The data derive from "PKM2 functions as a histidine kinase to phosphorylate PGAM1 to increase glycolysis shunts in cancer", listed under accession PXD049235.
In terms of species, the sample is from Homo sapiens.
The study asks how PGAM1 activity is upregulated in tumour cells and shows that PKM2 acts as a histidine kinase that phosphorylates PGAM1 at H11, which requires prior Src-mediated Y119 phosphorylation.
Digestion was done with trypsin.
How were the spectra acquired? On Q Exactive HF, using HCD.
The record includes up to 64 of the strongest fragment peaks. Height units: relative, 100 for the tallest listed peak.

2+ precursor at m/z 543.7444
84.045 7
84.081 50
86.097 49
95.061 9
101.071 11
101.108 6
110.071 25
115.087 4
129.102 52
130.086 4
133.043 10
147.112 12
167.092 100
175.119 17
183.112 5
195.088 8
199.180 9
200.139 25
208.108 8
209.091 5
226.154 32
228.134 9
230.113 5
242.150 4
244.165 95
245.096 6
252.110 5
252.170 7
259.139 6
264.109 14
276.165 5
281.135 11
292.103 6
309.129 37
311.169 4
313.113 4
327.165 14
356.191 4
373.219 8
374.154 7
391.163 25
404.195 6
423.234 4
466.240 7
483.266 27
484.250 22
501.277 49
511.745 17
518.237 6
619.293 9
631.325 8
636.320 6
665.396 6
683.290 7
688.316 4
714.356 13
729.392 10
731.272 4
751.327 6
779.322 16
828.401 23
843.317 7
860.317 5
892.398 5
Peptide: H(+57.02)NM(+15.99)LGGC(+57.02)PK (0.50); alternatively (+57.02)-HNM(+15.99)LGGC(+57.02)PK (0.35)
The peaks do not settle the modification site.
Protein match: Glutathione S-transferase class-mu 26 kDa isozyme (P08515); Residues: 79-87; Organism: Schistosoma japonicum
Fragment matches, assuming the first: immonium K-NH3 84.081 | immonium L/I 86.097 | immonium K 101.108 | immonium H 110.071 | y1-H2O+ 129.102 | y1-NH3+ 130.086 | immonium C(cam) 133.043 | y1+ 147.112 | a1+ 167.092 | y2-H2O+ 226.154 | int LGG 228.134 | y2+ 244.165 | a2+ 281.135 | b2-NH3+ 292.103 | b2+ 309.129 | y3+ 404.195 | prec-CH4SO++ 511.745 | y5+ 518.237 | b6-CH4SO+ 619.293 | y6+ 631.325 | b6+ 683.290 | y7-CH4SO+ 714.356 | b7-CH4SO+ 779.322 | y8-CH4SO+ 828.401 | b7+ 843.317 | y8+ 892.398